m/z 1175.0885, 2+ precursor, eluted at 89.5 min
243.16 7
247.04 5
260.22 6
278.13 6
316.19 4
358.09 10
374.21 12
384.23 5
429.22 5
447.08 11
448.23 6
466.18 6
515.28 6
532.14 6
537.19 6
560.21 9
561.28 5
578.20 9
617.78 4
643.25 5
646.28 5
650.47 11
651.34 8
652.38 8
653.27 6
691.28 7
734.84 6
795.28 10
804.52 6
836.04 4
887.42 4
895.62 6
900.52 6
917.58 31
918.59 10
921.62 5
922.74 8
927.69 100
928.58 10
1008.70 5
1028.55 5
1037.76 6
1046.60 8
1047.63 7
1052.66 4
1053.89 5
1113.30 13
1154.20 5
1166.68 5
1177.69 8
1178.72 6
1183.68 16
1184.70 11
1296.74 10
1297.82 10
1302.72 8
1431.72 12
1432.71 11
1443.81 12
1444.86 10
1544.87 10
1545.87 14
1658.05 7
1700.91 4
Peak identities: 260.22 -> y2, 358.09 -> b3, 374.21 -> y3, 537.19 -> y4, 560.21 -> b5, 650.47 -> y5, 691.28 -> b6, 804.52 -> b7, 887.42 -> b8-H2O, 900.52 -> y8-NH3, 917.58 -> y8, 918.59 -> y8 iso1, 921.62 -> y16-H2O(2+), 1028.55 -> y9-H2O, 1046.60 -> y9, 1047.63 -> y9 iso1, 1052.66 -> b9, 1166.68 -> y10-NH3, 1183.68 -> y10, 1184.70 -> y10 iso1, 1296.74 -> y11, 1297.82 -> y11 iso1, 1302.72 -> b11, 1431.72 -> b12, 1432.71 -> b12 iso1, 1443.81 -> y12, 1444.86 -> y12 iso1, 1544.87 -> y13, 1658.05 -> y14
Candidates, best first: {"IEDMAMLTFLHEPAVLYNLK with an M+1 precursor": 0.70, "something unlisted": 0.30}
Measured neutral mass: 2348.162 Da (M+1 peak)

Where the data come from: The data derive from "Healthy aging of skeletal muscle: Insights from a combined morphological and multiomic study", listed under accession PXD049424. The sample was taken from Homo sapiens. Conditions of this sample: material: skeletal muscle biopsy; clinical group: healthy (no neuromuscular disorder); extract: whole tissue protein lysate, tryptic digest. Digest: trypsin. Fragment spectra were generated by HCD and measured on Orbitrap Fusion Lumos. Fragment tolerance: 0.5 m/z.